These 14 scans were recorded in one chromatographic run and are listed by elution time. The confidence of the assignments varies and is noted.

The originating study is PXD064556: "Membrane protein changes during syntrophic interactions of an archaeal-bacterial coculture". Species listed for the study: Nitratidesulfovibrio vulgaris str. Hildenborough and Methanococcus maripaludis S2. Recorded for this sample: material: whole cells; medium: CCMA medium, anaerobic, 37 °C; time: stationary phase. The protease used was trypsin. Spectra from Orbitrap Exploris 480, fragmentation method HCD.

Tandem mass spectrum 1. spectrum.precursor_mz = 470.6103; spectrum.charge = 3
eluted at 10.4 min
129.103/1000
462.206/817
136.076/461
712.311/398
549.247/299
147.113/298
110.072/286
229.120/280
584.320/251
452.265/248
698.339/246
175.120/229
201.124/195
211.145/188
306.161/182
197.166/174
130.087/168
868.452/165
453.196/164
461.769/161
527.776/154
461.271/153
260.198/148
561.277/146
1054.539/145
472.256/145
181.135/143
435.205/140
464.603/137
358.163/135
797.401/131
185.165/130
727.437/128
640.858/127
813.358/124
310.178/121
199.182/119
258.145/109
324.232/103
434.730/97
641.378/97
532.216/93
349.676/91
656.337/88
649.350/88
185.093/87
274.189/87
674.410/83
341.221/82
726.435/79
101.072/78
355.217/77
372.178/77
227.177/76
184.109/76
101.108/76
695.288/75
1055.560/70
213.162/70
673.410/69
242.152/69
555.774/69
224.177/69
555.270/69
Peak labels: 147.113 -> y1+ +K | 310.178 -> y2+ +Y | 561.277 -> y4+ +NH | 698.339 -> y5+ +H | 349.676 -> y5++ | 797.401 -> y6+ +V | 868.452 -> y7+ +A | 434.730 -> y7++ | 1054.539 -> y9+ +SV | 527.776 -> y9++ | 584.320 -> y10++ +L | 640.858 -> y11++ +I | 129.103 -> y1-H2O+ | 130.087 -> y1-NH3+ | 224.177 -> b2-H2O+ | 101.108 -> a1+ | 464.603 -> parent-NH3+++ | 258.145 -> SVA internal | 110.072 -> imm(H) | 136.076 -> imm(Y)
Putative IDs:
  KILSVAVHNHYK selected as M+1 [0.99]
Matched intensity: 40%
Protein: ATP-dependent Clp protease ATP-binding subunit ClpX (clpX, Q72CE7)
Precursor neutral mass: 1408.809 Da (M+1 peak)
Order taken from the database: S4-V5, N9-H10

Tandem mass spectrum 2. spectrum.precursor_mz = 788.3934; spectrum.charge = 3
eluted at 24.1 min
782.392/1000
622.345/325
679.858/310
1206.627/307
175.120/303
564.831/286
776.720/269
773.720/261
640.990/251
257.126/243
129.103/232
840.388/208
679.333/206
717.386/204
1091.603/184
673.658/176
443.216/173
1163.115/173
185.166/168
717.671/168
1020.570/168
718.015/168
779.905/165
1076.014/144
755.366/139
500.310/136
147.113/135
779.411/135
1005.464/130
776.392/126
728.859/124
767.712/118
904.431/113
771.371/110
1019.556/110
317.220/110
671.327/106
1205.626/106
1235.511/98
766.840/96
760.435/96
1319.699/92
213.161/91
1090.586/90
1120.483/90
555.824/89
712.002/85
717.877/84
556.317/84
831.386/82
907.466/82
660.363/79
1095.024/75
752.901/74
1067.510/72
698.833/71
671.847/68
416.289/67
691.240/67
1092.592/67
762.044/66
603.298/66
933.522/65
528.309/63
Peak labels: 175.120 -> y1+ +R | 500.310 -> y9++ | 564.831 -> y10++ +E | 622.345 -> y11++ +D | 679.858 -> y12++ +D | 840.388 -> y15++ +PAD(+37.95) | 904.431 -> y16++ +K | 679.333 -> y18+++ +DI | 1076.014 -> y19++ +D | 717.671 -> y19+++ | 755.366 -> y20+++ +L | 213.161 -> b2+ +VL | 443.216 -> b4+ +DD | 1005.464 -> b9+ | 1120.483 -> b10+ +D | 1235.511 -> b11+ +D | 1095.024 -> b20++ | 555.824 -> y10-H2O++ | 556.317 -> y10-NH3++ | 831.386 -> y15-H2O++ | 185.166 -> a2+ | 782.392 -> parent-H2O+++
Putative IDs:
  VLDDIKPADDDETAGVNIIRR + a calcium ion in place of two protons (+37.947 Da) (site open) [0.40]
  anything else [0.60]
Precursor neutral mass: 2362.158 Da

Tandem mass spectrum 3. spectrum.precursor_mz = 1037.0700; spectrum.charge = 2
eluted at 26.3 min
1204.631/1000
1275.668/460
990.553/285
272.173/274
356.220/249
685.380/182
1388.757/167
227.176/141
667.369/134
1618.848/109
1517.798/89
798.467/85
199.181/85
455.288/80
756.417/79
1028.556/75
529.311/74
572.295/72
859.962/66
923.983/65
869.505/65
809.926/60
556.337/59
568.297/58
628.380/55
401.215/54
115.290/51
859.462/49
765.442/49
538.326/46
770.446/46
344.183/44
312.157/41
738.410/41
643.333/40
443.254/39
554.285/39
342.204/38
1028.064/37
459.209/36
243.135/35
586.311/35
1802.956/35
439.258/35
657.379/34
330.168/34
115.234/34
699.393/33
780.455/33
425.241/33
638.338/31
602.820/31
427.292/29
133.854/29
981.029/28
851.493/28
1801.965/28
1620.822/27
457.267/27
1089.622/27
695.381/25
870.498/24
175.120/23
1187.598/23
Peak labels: 175.120 -> y1+ +R | 556.337 -> y5+ | 1618.848 -> y15+ | 809.926 -> y15++ | 923.983 -> y17++ +ID | 227.176 -> b2+ +LI | 455.288 -> b4+ +ID | 1517.798 -> b14+ | 572.295 -> b11-H2O++ | 199.181 -> a2+ | 427.292 -> a4+ | 1028.064 -> parent-H2O++ | 1028.556 -> parent-NH3++
Putative IDs:
  LIIDVDGARADEKVRPGAR with a sodium ion in place of a proton (+21.982 Da) (unlocalised) [0.40]
  anything else [0.60]
Precursor neutral mass: 2072.125 Da

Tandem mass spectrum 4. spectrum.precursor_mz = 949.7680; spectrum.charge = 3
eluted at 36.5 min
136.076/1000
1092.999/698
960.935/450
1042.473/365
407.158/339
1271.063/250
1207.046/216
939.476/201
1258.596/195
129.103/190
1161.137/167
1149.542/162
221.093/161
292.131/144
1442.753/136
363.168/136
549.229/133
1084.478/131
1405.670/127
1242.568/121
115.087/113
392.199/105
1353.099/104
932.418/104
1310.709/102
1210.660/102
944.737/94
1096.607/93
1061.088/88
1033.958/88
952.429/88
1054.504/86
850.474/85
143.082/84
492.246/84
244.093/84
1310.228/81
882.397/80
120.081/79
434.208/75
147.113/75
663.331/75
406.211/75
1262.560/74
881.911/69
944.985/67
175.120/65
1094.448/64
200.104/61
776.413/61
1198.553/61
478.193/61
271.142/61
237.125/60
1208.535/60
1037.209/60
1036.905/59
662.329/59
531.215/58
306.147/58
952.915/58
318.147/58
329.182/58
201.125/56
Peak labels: 147.113 -> y1+ +K | 392.199 -> y3+ +NM | 663.331 -> y5+ +RD | 776.413 -> y6+ +L | 939.476 -> y7+ +Y | 1054.504 -> y8+ +D | 1258.596 -> y10+ +GF | 1405.670 -> y11+ +F | 881.911 -> y14++ +NNE | 932.418 -> y15++ +T | 960.935 -> y16++ +G | 1042.473 -> y17++ +Y | 1092.999 -> y18++ +T | 1149.542 -> y19++ +I | 1207.046 -> y20++ +D | 1242.568 -> y21++ +A | 1271.063 -> y22++ +G | 143.082 -> b2+ +AA | 306.147 -> b3+ +Y | 363.168 -> b4+ +G | 434.208 -> b5+ +A | 549.229 -> b6+ +D | 662.329 -> b7+ +I | 1084.478 -> b11+ | 1198.553 -> b12+ +N | 129.103 -> y1-H2O+ | 952.429 -> y16-NH3++ | 1033.958 -> y17-NH3++ | 1262.560 -> y22-NH3++ | 531.215 -> b6-H2O+ | 115.087 -> a2+ | 406.211 -> a5+ | 221.093 -> YG internal | 244.093 -> NE internal | 292.131 -> AYG internal | 407.158 -> YGAD internal | 120.081 -> imm(F) | 136.076 -> imm(Y)
Putative IDs:
  AAYGADITYGTNNEFGFDYLRDNMK selected as M+1 [0.99]
Matched intensity: 76%
Protein: Protein translocase subunit SecA (secA, Q72DV4)
Precursor neutral mass: 2846.282 Da (M+1 peak)
Order taken from the database: N13-E14, G16-F17, R21-D22, N23-M24

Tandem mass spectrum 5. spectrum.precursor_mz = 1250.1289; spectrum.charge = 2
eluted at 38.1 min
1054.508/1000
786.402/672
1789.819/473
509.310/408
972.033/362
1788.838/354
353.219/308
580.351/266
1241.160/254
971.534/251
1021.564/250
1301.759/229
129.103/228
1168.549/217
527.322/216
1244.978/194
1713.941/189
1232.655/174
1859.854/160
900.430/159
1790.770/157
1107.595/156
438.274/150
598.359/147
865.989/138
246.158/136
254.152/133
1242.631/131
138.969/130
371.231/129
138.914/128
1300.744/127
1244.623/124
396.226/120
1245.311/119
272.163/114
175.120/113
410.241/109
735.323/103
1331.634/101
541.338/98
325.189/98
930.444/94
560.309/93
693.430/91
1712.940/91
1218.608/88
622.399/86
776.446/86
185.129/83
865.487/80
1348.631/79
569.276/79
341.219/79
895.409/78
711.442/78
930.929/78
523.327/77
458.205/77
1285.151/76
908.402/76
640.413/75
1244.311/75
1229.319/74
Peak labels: 569.276 -> y4+ | 900.430 -> y7+ +PSF | 1054.508 -> y9+ +PG | 1168.549 -> y10+ +N | 1331.634 -> y11+ +Y | 1788.838 -> y16+ | 1859.854 -> y17+ +A | 930.444 -> y17++ | 185.129 -> b2+ +AI | 272.163 -> b3+ +S | 371.231 -> b4+ +V | 527.322 -> b6+ +VG | 640.413 -> b7+ +I | 711.442 -> b8+ +A | 129.103 -> y1-H2O+ | 254.152 -> b3-H2O+ | 353.219 -> b4-H2O+ | 509.310 -> b6-H2O+ | 622.399 -> b7-H2O+ | 693.430 -> b8-H2O+ | 341.219 -> VGIA internal
Putative IDs:
  AISVVGIAPAGTMYNPGPSFYMQK [0.90]
Matched intensity: 38%
Protein: Fructose-1,6-bisphosphatase (glpX, Q72BU5)
Precursor neutral mass: 2498.243 Da
Order taken from the database: A1-I2, V5-G6, P9-M13, P16-G17, P18-F20, Y21-K24

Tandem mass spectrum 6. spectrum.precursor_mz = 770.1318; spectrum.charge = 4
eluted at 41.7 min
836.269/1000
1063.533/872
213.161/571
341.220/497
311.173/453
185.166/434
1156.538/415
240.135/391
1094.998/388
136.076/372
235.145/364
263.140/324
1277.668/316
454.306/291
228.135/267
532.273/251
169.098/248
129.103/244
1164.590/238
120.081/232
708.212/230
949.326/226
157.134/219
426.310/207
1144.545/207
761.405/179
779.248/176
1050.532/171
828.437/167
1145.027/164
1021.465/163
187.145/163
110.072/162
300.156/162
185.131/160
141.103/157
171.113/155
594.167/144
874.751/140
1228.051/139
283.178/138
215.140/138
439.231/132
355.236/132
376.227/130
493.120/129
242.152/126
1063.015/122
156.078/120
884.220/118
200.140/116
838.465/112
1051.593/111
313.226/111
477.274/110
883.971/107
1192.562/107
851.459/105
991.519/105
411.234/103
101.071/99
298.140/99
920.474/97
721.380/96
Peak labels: 1021.465 -> y17++ | 1094.998 -> y18++ +F | 1144.545 -> y19++ +V | 185.131 -> b2+ +IA | 300.156 -> b3+ +D | 761.405 -> y6-H2O+ | 1192.562 -> y20-NH3++ | 157.134 -> a2+ | 120.081 -> imm(F) | 136.076 -> imm(Y)
Putative IDs:
  IADYVNLVFDDEDDLDKM(+15.99)VAEFKAER selected as M+1 [0.45]
  anything else [0.55]
Precursor neutral mass: 3076.498 Da (M+1 peak)

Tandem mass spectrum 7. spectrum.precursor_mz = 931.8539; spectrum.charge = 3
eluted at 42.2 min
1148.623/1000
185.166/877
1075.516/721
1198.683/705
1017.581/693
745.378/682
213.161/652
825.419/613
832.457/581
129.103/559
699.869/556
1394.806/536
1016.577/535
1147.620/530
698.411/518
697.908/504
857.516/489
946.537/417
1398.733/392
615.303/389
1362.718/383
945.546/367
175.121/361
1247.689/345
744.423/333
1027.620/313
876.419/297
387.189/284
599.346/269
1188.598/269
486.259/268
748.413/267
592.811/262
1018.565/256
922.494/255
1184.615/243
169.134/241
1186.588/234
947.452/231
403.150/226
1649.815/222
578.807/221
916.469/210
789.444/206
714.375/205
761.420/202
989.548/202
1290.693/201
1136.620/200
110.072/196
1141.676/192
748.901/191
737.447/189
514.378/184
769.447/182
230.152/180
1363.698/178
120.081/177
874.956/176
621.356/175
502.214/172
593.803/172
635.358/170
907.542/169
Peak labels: 745.378 -> y7+ | 876.419 -> y8+ +M | 947.452 -> y9+ +A | 1075.516 -> y11+ +GA | 1188.598 -> y12+ +L | 387.189 -> b4+ | 486.259 -> b5+ +V | 599.346 -> b6+ +L | 698.411 -> b7+ +V | 769.447 -> b8+ +A | 129.103 -> y1-H2O+ | 748.901 -> y16-H2O++
Putative IDs:
  ASDIVLVAVKPGQVGAVLGAAMPELDSGK selected as M+1 [0.90]
Matched intensity: 20%
Protein: Pyrroline-5-carboxylate reductase (proC, Q729L8)
Precursor neutral mass: 2792.540 Da (M+1 peak)
Order taken from the database: A1-I4, V9-V17, G19-A20, P23-K29
Likely interfering peptide: VITKLEDHYGIEPVGNGLLDDLLLR, 3+, precursor 931.51. Ions: 175.121 -> y1+ | 213.161 -> b2+ | 514.378 -> y4+ | 857.516 -> y7+ | 1027.620 -> y9+ | 1198.683 -> y11+ | 1394.806 -> y13+ | 1398.733 -> b12+

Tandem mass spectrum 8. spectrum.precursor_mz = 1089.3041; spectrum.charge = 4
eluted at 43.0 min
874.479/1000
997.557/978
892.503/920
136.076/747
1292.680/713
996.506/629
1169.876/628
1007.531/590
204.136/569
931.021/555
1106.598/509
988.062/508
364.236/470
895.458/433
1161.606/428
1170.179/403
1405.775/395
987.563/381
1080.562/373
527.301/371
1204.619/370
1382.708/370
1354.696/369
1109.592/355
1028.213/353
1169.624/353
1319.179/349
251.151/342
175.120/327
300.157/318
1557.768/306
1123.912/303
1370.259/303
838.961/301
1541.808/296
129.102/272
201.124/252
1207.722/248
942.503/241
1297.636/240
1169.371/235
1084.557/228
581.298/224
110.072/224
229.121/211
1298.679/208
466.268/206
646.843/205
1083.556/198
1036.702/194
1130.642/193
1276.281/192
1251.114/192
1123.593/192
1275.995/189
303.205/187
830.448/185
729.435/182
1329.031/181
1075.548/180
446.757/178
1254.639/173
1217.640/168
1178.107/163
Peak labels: 204.136 -> y2+ +GK | 303.205 -> y3+ +V | 466.268 -> y4+ +Y | 581.298 -> y5+ +D | 895.458 -> y8+ +NTV | 996.506 -> y9+ +T | 1109.592 -> y10+ +L | 1207.722 -> b11+ | 1382.708 -> b26++ | 129.102 -> y1-H2O+ | 110.072 -> imm(H) | 136.076 -> imm(Y)
Putative IDs:
  DTLRLEVGLPLYGQDLDTTHTPAEAGYEGMLTNTVDYVGK selected as M+1 [0.60]
  DTLRLEVGLPLYGQ(+0.98)DLDTTHTPAEAGYEGMLTNTVDYVGK [0.25]
Protein: aminomethyltransferase (gcvT, Q72BF2)
Precursor neutral mass: 4353.187 Da (M+1 peak)

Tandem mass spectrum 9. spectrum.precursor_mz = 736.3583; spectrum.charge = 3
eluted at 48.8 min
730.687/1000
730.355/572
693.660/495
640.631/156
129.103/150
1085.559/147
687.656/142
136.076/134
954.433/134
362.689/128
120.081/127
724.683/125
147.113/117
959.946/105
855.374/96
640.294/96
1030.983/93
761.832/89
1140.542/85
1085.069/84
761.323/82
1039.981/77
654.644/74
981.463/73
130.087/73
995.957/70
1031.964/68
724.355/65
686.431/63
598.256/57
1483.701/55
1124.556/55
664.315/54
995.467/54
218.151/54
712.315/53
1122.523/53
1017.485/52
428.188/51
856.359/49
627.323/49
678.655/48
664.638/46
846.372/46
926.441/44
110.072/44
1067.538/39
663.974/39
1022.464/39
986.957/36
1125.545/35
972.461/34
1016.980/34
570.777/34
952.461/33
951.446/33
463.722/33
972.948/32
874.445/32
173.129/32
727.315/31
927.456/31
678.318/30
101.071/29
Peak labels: 147.113 -> y1+ +K | 218.151 -> y2+ +A | 686.431 -> y7+ | 952.461 -> y9+ +ID(+37.95) | 1140.542 -> y11+ +GM | 570.777 -> y11++ | 627.323 -> y12++ +I | 598.256 -> b4+ | 727.315 -> b5+ +E | 855.374 -> b6+ +Q | 428.188 -> b6++ | 954.433 -> b7+ +V | 1067.538 -> b8+ +I | 1124.556 -> b9+ +G | 761.323 -> b12++ +MID(+37.95) | 846.372 -> b14++ +GI | 959.946 -> b16++ +LN | 995.467 -> b17++ +A | 1030.983 -> b18++ +A | 129.103 -> y1-H2O+ | 130.087 -> y1-NH3+ | 1122.523 -> y11-H2O+ | 951.446 -> b16-NH3++ | 986.957 -> b17-NH3++ | 1022.464 -> b18-NH3++ | 926.441 -> a7+ | 730.355 -> parent-H2O+++ | 730.687 -> parent-NH3+++ | 101.071 -> imm(Q) | 136.076 -> imm(Y)
Putative IDs:
  YYRDEQVIGMIDGILNAAK + a calcium ion in place of two protons (+37.947 Da) (site open) [0.90]
Protein: H(2)/formate:CoB-CoM heterodisulfide,ferredoxin reductase subunit A (hdrA, Q6LWL2)
Precursor neutral mass: 2206.053 Da

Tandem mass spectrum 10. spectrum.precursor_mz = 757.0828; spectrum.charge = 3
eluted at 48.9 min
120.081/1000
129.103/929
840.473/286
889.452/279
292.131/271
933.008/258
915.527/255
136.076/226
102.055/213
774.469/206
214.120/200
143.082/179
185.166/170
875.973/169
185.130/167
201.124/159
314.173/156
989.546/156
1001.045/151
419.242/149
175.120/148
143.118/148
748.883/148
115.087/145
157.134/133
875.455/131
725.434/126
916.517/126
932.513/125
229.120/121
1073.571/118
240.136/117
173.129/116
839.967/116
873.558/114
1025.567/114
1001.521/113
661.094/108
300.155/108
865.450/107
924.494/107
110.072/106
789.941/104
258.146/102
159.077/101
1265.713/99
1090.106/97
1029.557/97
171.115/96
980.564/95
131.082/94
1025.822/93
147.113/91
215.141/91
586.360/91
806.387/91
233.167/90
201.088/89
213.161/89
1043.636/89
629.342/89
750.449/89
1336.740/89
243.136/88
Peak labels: 175.120 -> y1+ +R | 419.242 -> y3+ +PF | 774.469 -> y7+ | 839.967 -> y15++ | 932.513 -> y17++ +NA | 292.131 -> b3+ +SGF | 300.155 -> LAD internal | 314.173 -> ELA internal | 102.055 -> imm(E) | 120.081 -> imm(F) | 136.076 -> imm(Y) | 840.473 -> y15++ isotope | 933.008 -> y17++ isotope
Putative IDs:
  SGFLNATELADYLVGKGIPFR selected as M+1 [0.65]
  SGFLN(+0.98)ATELADYLVGKGIPFR [0.10]
  anything else [0.25]
Precursor neutral mass: 2268.227 Da (M+1 peak)

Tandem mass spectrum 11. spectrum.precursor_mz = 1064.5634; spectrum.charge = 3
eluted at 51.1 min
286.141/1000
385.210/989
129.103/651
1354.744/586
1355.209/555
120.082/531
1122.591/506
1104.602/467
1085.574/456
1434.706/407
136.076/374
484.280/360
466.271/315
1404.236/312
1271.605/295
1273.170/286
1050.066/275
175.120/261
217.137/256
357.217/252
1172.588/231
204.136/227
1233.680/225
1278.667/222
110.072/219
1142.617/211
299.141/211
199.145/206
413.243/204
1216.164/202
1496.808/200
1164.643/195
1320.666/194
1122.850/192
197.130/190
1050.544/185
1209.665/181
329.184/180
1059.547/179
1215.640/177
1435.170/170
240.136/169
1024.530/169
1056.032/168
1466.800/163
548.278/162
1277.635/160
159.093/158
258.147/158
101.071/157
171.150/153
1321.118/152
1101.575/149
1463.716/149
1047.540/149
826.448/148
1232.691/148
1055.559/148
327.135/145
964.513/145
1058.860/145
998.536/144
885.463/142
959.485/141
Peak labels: 204.136 -> y2+ +GK | 466.271 -> y4+ +YV | 1104.602 -> y10+ | 1232.691 -> y11+ +K | 1466.800 -> y13+ +YA | 1085.574 -> y20++ | 1215.640 -> y22++ +FL | 1273.170 -> y23++ +D | 1404.236 -> y25++ +VY | 286.141 -> b3+ +ADV | 385.210 -> b4+ +V | 484.280 -> b5+ +V | 129.103 -> y1-H2O+ | 258.147 -> a3+ | 357.217 -> a4+ | 413.243 -> DVVV internal | 120.082 -> imm(F) | 136.076 -> imm(Y)
Putative IDs:
  ADVVVYDFLAN(+0.98)DAFLAYAKPDAEIIYVGK [0.85]
  anything else [0.15]
Matched intensity: 42%
Protein: uroporphyrinogen-III C-methyltransferase (DVU_0734, Q72E45)
Precursor neutral mass: 3190.668 Da
Order taken from the database: A1-V3, F8-L9, A10-A16, Y17-A18, P20-I25, Y26-V27, G28-K29

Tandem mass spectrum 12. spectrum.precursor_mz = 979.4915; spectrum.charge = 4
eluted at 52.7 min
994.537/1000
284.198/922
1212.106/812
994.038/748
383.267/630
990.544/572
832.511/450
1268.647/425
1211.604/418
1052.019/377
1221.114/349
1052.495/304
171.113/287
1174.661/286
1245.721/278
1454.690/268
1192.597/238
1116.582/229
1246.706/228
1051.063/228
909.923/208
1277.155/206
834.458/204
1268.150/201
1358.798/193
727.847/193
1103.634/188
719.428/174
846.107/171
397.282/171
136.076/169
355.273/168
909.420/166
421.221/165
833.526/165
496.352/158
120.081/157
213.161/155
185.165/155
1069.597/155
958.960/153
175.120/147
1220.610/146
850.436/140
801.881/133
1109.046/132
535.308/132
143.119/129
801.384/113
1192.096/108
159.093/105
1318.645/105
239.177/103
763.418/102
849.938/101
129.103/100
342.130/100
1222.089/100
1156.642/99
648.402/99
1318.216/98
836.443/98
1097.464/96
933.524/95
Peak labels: 175.120 -> y1+ +R | 1097.464 -> y8+ | 1454.690 -> y11+ +PLF | 727.847 -> y11++ | 801.384 -> y12++ +F | 909.420 -> y14++ +TD | 958.960 -> y15++ +V | 171.113 -> b2+ +LG | 719.428 -> b7+ | 832.511 -> b8+ +I | 849.938 -> b15++ | 1222.089 -> b21-NH3++ | 143.119 -> a2+ | 120.081 -> imm(F) | 136.076 -> imm(Y) | 159.093 -> imm(W) | 801.881 -> y12++ isotope | 850.436 -> b15++ isotope | 909.923 -> y14++ isotope
Putative IDs:
  LGQHLGLIPEDTYNFLWVTDFPLFEYDEEEKR selected as M+1 [0.85]
  anything else [0.15]
Matched intensity: 21%
Protein: Aspartate--tRNA(Asp/Asn) ligase (aspS, Q725Q7)
Precursor neutral mass: 3913.937 Da (M+1 peak)
Order taken from the database: L1-G2, Q3-L7, P9-F15, L16-W17, T19-D20, P22-F24, E25-K31

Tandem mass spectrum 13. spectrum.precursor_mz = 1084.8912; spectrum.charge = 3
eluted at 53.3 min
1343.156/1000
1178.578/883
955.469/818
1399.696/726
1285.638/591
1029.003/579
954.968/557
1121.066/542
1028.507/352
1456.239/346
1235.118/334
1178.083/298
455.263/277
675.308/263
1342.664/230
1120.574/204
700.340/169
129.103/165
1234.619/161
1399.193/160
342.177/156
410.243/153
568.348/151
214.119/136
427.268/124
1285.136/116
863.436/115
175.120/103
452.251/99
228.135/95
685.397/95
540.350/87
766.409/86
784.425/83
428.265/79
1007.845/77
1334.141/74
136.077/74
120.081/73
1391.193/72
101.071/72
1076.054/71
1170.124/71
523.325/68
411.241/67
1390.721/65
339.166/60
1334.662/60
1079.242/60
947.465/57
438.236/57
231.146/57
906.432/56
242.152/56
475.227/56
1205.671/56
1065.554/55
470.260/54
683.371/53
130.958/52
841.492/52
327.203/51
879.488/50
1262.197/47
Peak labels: 175.120 -> y1+ +R | 475.227 -> y4+ +GNE | 675.308 -> y6+ +AE | 1399.696 -> y12+ | 700.340 -> y12++ | 906.432 -> y16++ | 954.968 -> y17++ +P | 1028.507 -> y18++ +F | 1120.574 -> y20++ +AL | 1178.083 -> y21++ +D | 1234.619 -> y22++ +I | 1285.136 -> y23++ +T | 1342.664 -> y24++ +D | 1399.193 -> y25++ +L | 214.119 -> b3+ +GGV | 342.177 -> b4+ +Q | 455.263 -> b5+ +L | 568.348 -> b6+ +L | 683.371 -> b7+ +D | 784.425 -> b8+ +T | 1076.054 -> y19-H2O++ | 1334.141 -> y24-NH3++ | 438.236 -> b5-NH3+ | 766.409 -> b8-H2O+ | 879.488 -> b9-H2O+ | 1065.554 -> b11-H2O+ | 427.268 -> a5+ | 540.350 -> a6+ | 470.260 -> QLLD internal | 101.071 -> imm(Q) | 120.081 -> imm(F) | 955.469 -> y17++ isotope | 1029.003 -> y18++ isotope | 1121.066 -> y20++ isotope | 1178.578 -> y21++ isotope | 1235.118 -> y22++ isotope | 1285.638 -> y23++ isotope | 1343.156 -> y24++ isotope
Putative IDs:
  GGVQLLDTIDALFPSPLDRPAWVDAEGNER selected as M+1 [0.99]
Matched intensity: 81%
Protein: Elongation factor G (DVU_0881, Q72DP8)
Precursor neutral mass: 3251.652 Da (M+1 peak)
Order taken from the database: G1-V3, A11-L12, S15-D18, R19-D24, A25-E26, G27-E29

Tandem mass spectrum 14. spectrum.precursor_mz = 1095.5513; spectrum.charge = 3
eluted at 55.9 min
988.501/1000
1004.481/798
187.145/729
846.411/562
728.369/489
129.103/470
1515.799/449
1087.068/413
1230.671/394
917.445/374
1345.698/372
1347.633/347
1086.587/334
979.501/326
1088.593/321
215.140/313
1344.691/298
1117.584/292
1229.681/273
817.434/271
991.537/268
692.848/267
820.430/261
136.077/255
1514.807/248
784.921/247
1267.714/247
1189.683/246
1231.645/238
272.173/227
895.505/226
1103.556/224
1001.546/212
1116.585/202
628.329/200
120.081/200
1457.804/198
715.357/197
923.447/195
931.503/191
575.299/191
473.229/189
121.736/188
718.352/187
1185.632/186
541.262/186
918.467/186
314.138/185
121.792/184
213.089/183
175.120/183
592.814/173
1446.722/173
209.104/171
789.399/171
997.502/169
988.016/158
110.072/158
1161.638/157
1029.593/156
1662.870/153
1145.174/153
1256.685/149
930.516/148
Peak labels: 175.120 -> y1+ +R | 718.352 -> y6+ | 846.411 -> y8+ +GA | 917.445 -> y9+ +A | 1004.481 -> y10+ +S | 1103.556 -> y11+ +V | 1347.633 -> y13+ +DQ(+0.98) | 895.505 -> b9+
Putative IDs:
  QAVGIAQQVSMAAEALAAQVDQ(+0.98)VSAGAEQQSAR [0.75]
  QAVGIAQQVSMAAEALAAQVDQVSAGAEQQSAR selected as M+1 [0.10]
  QAVGIAQQVSMAAEALAAQ(+0.98)VDQVSAGAEQQSAR [0.05]
Protein: Methyl-accepting chemotaxis protein (DVU_3082, Q726M4)
Precursor neutral mass: 3283.632 Da